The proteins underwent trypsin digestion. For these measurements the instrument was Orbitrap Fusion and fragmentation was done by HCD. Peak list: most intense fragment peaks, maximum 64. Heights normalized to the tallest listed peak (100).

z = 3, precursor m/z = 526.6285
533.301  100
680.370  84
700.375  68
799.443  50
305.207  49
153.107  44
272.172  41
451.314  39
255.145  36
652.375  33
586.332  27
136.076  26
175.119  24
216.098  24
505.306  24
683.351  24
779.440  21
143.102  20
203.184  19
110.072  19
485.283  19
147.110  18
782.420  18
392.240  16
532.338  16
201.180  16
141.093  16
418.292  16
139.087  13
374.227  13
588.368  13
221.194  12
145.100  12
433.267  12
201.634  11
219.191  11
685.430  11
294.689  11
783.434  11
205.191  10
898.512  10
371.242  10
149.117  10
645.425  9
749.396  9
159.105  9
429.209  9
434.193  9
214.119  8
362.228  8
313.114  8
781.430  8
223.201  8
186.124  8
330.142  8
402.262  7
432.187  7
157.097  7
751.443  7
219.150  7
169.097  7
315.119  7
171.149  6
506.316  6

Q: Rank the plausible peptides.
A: (+304.21)-PMFVVNTNVPR
Estimated probability: 99%
Not ruled out: none close

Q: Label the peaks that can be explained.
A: 533.301 b2, 680.370 b3, 700.375 y6, 799.443 y7, 272.172 y2, 255.145 y2-17, 652.375 a3, 586.332 y5, 175.119 y1, 216.098 int NT, 683.351 y6-17, 779.440 b4, 485.283 y4, 782.420 y7-17, 898.512 y8, 371.242 y3, 429.209 int VNTN, 214.119 int VN, 781.430 y7-18, 186.124 y3(2+), 330.142 int NTN, 402.262 b1

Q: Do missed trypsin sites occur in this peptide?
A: No missed sites.

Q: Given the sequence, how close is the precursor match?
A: A theoretical m/z of 526.6307 puts the error at -4.2 ppm.